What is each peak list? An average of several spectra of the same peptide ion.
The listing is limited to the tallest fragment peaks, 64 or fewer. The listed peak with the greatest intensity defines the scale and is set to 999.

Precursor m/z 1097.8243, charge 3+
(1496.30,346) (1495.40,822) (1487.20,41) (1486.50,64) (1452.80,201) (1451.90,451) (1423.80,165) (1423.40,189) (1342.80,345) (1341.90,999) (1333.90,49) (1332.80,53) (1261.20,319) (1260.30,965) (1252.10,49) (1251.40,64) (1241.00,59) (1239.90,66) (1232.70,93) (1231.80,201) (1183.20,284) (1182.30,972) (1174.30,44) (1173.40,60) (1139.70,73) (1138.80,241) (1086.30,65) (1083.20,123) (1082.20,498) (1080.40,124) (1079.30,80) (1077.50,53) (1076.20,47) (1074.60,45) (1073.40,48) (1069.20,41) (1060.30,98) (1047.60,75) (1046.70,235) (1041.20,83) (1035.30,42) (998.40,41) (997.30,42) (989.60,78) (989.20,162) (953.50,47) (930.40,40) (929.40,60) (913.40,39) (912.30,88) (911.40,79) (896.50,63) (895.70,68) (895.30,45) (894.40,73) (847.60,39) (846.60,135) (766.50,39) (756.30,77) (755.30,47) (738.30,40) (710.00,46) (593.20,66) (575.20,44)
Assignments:
ion	m/z
y8	953.50
y14^2	846.60
y16^2 +WV	989.20
y17^2 +D	1046.70
y18^2 +A	1082.20
y19^2 +L	1138.80
y20^2 +S	1182.30
y21^2 +V	1231.80
y22^2 +G	1260.30
y23^2 +Y	1341.90
y24^2 +Y	1423.40
y25^2 +G	1451.90
y26^2 +S	1495.40
y27^3 +M	1041.20
y28^3 +G	1060.30
b9	929.40
b6-NH3	593.20
b7-H2O	755.30
b7-NH3	756.30
b9-H2O	911.40
b9-NH3	912.30
b9-NH3+i	913.40
b9+i	930.40
Rank 1: NGMSGYYGVSLADWVC(cam)LAQHESNYNTQAR, probability 99%
Modifications: carbamidomethylation on C16 | Molecular formula: C141H207N41O47S2 | Intensity explained: 64% | Backbone bonds with an ion: 15 of 28 | Source protein: Lysozyme C-1 (Lyz1, P00697) | Order not fixed by the main ion series: W14-V15, C16-E21, S22-R29

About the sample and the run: In terms of species, the sample is from Rattus norvegicus. Ion dissociation was performed by CID. The fragment scans are low resolution (about ±0.5 m/z).